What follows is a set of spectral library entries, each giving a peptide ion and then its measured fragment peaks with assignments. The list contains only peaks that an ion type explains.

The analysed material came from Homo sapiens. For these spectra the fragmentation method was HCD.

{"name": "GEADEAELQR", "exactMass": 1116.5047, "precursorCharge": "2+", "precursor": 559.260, "mz": [159.077,175.120,187.072,258.109,298.103,303.179,316.114,416.264,545.307,616.342,727.380,745.389,860.415,931.450], "rel": [49,14,97,10,5,8,9,27,46,77,12,74,81,100], "ann": ["a2","y1","b2","b3","int. EAD-H2O","y2","int. EAD","y3","y4","y5","y6-H2O","y6","y7","y8"]}
Confidence in the match: very strong, 99%